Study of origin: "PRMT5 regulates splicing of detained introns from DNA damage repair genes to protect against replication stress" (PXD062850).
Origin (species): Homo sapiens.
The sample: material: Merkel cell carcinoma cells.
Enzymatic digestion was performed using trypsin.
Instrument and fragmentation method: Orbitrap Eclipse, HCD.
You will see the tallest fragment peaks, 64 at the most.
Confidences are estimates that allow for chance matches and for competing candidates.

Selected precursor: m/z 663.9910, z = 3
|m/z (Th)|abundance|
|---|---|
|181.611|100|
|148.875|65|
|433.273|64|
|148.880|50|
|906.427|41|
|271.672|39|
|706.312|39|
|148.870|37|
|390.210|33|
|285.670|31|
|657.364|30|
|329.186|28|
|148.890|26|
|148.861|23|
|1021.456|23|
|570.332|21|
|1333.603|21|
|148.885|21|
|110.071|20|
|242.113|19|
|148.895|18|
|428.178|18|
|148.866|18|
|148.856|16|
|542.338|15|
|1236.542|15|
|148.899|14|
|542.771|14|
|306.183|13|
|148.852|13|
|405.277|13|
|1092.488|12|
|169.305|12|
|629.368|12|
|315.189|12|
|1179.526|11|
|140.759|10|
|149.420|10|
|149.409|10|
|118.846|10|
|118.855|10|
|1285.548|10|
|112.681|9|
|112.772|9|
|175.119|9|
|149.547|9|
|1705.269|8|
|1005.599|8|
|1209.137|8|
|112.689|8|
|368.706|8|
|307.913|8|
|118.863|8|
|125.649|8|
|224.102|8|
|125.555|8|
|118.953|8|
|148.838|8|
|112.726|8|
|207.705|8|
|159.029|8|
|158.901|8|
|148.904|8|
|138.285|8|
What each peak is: 433.27 is b1 | 906.43 is y8 | 706.31 is y6 | 390.21 is y3 | 285.67 is b2++ | 657.36 is b3 | 329.19 is b3++ | 1021.46 is y9 | 570.33 is b2 | 1333.60 is y13 | 110.07 is imm(H) | 242.11 is int. SPG | 428.18 is int. PGSAD | 542.34 is a2 | 1236.54 is y12 | 542.77 is b8++ | 405.28 is a1 | 1092.49 is y10 | 629.37 is a3 | 1179.53 is y11 | 175.12 is y1 | 368.71 is b4-H2O++ | 224.10 is int. SPG-H2O
Proposed sequence: [TMTpro]-QHSPGSADSLSNDSQR - 99%
Monoisotopic mass: 1988.9472 Da
Bond coverage: 11 of 15
From protein: Protein CBFA2T2 (CBFA2T2, O43439)
Species: Homo sapiens
Precursor neutral mass: 1988.951 Da